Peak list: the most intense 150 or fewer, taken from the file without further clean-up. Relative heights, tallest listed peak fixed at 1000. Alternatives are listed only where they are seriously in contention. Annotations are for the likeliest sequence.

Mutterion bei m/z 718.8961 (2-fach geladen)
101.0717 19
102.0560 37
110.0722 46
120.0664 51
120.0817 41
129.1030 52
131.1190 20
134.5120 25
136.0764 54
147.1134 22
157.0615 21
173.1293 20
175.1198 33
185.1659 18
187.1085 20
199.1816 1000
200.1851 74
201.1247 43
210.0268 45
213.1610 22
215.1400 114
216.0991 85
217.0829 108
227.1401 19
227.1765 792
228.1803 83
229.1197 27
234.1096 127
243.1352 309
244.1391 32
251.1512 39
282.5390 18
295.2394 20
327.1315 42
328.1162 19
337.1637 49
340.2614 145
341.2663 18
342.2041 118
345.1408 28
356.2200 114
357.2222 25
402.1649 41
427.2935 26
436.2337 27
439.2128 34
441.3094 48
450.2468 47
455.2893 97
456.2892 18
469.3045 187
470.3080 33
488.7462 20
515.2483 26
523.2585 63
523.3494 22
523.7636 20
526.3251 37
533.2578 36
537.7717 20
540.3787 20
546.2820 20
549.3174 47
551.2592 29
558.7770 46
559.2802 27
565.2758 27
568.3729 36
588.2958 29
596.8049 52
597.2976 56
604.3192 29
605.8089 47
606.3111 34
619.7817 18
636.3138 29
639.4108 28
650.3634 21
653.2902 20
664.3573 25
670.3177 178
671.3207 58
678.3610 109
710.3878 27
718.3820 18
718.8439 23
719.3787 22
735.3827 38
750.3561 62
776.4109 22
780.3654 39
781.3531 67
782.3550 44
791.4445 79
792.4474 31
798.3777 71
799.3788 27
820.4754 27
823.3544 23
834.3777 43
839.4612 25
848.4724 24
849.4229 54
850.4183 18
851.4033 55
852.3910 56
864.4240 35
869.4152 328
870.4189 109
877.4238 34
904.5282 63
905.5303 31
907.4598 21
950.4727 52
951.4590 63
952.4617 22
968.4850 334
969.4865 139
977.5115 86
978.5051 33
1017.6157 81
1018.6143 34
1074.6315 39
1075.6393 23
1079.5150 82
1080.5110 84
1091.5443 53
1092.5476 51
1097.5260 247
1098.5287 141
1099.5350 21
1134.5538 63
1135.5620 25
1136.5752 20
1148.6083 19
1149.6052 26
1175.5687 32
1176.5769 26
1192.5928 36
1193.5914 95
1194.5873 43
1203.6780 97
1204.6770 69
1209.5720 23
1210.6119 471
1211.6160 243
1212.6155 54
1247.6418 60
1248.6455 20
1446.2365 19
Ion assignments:
120.0664 y1 +T
234.1096 y2 +N
533.2578 y5 +LGE
670.3177 y6 +H
798.3777 y7 +Q
869.4152 y8 +A
968.4850 y9 +V
1097.5260 y10 +E
1210.6119 y11 +L
605.8089 y11++
227.1765 b2 +LI
340.2614 b3 +L
469.3045 b4 +E
568.3729 b5 +V
639.4108 b6 +A
904.5282 b8 +QH
1017.6157 b9 +L
1074.6315 b10 +G
1203.6780 b11 +E
102.0560 y1-H2O
216.0991 y2-H2O
217.0829 y2-NH3
345.1408 y3-H2O
402.1649 y4-H2O
515.2483 y5-H2O
653.2902 y6-NH3
780.3654 y7-H2O
781.3531 y7-NH3
851.4033 y8-H2O
852.3910 y8-NH3
950.4727 y9-H2O
951.4590 y9-NH3
1079.5150 y10-H2O
1192.5928 y11-H2O
1193.5914 y11-NH3
596.8049 y11-H2O++
597.2976 y11-NH3++
650.3634 b12-H2O++
199.1816 a2
441.3094 a4
540.3787 a5
710.3878 prec-NH3++
201.1247 EV-CO internal
215.1400 LE-CO internal
229.1197 EV internal
243.1352 LE internal
251.1512 HL internal
337.1637 AQH internal
342.2041 LEV internal
356.2200 ILE internal
436.2337 VAQH internal
450.2468 AQHL internal
455.2893 ILEV internal
101.0717 imm. Q
110.0722 imm. H
200.1851 a2 isotope
228.1803 b2 isotope
244.1391 LE internal isotope
341.2663 b3 isotope
357.2222 ILE internal isotope
456.2892 ILEV internal isotope
470.3080 b4 isotope
606.3111 y11++ isotope
671.3207 y6 isotope
782.3550 y7-NH3 isotope
799.3788 y7 isotope
870.4189 y8 isotope
905.5303 b8 isotope
952.4617 y9-NH3 isotope
969.4865 y9 isotope
1018.6143 b9 isotope
1075.6393 b10 isotope
1080.5110 y10-H2O isotope
1098.5287 y10 isotope
1099.5350 y10 2nd isotope
1194.5873 y11-NH3 isotope
1204.6770 b11 isotope
1211.6160 y11 isotope
1212.6155 y11 2nd isotope
Candidate peptides:
  LILEVAQHLGENT (firm, 99%)
Molecular formula: C63H105N17O21; Intensity explained: 77%; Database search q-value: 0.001; Peptide ends: one end was not made by the enzyme; Residues the ladder does not order: none

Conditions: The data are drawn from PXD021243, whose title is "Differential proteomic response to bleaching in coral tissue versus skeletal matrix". The proteins had been digested by trypsin. MS/MS on Q Exactive, fragmentation by HCD.